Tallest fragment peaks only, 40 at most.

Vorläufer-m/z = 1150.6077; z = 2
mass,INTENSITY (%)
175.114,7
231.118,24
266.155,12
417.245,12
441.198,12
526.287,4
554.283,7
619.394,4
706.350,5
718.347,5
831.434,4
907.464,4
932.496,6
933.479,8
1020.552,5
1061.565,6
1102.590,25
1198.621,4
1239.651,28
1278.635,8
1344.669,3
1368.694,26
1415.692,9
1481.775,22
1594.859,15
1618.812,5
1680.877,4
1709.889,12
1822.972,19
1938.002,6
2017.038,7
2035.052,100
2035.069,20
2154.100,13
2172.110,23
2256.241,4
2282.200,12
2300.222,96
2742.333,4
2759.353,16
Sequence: KHPDLDIIEHGLTLWDLER (99%)
Modified residues: none | Elemental formula: C104H162N28O31 | Calculated monoisotopic mass: 2299.1961 Da | Intensity explained: 59% | Backbone bonds with an ion: 13 of 18 | Protein match: Multifunctional 2-oxoglutarate metabolism enzyme (kgd, A0ABY3YYC2) | Location: 462-480 | Order not fixed by the main ion series: G11-T13, W15-D16, L17-R19
Assignments: 2035.052 [y17] | 1239.651 [y10] | 1368.694 [y11] | 1102.590 [y9] | 2172.110 [y18] | 1481.775 [y12] | 1822.972 [y15] | 1594.859 [y13] | 2154.100 [y18-H2O] | 1709.889 [y14] | 441.198 [int PDLD] | 417.245 [y3] | 933.479 [b16-H2O(2+)] | 554.283 [int PDLDI] | 2017.038 [y17-H2O] | 1938.002 [y16] | 1061.565 [b9] | 706.350 [b6] | 718.347 [y5] | 1198.621 [b10] | 831.434 [y6]

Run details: The analysed material came from Streptomyces rimosus subsp. rimosus. Recorded for this sample: material: cells. Enzyme used for proteolysis: trypsin. Recorded on Q Exactive HF. These are deconvoluted peaks, so an ion of higher charge, the precursor included, can appear at its 1+ m/z.